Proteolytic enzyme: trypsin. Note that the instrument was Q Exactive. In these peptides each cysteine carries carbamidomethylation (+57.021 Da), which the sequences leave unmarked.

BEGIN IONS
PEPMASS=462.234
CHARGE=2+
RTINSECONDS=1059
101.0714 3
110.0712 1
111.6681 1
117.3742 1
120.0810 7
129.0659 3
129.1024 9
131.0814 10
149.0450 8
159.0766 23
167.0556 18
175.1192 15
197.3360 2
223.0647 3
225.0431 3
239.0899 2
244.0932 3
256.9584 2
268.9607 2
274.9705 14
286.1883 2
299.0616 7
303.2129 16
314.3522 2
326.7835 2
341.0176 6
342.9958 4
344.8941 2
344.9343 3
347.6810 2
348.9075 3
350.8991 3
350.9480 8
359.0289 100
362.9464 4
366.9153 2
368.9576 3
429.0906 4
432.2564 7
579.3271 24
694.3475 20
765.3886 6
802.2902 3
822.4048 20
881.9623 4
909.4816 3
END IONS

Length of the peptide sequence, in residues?
A total of 8 residues.

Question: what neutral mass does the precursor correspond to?
Neutral mass: 922.453 Da; formula: (m/z − 1.00728) × 2.

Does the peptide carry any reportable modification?
No, none.

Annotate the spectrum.
- 579.33: y(4)
- 159.08: b(2)
- 822.40: y(7)
- 694.35: y(5)
- 303.21: y(2)
- 175.12: y(1)
- 131.08: a(2)
- 432.26: y(3)
- 120.08: Imm-F
- 765.39: y(6)
- 244.09: internal GAD
- 347.68: y(5)++
- 286.19: y(2)-NH3

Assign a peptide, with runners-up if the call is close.
TGADFEKR
P(correct): 0.99